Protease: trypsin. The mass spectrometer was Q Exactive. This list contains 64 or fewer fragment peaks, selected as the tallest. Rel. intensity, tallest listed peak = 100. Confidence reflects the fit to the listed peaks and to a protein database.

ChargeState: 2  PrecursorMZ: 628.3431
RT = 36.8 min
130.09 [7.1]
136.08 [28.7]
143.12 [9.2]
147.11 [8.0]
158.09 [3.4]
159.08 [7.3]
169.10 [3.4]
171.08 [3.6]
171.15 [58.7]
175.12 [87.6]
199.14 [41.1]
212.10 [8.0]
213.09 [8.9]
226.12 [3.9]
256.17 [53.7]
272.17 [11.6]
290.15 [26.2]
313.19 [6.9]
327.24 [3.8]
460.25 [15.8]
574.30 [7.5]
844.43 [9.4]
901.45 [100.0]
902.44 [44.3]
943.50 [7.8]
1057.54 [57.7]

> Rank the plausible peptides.
VVGVGGGGVNAVN[Deamidated]R, near certain

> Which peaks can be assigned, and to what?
{"158.09": "y1-NH3", "171.15": "a2", "175.12": "y1", "199.14": "b2", "256.17": "b3", "290.15": "y2", "313.19": "internal VGVG", "460.25": "y4", "574.30": "y5", "844.43": "y9", "901.45": "y10", "1057.54": "y12"}

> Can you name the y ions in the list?
y1, y2, y4, y5, y9, y10 and y12.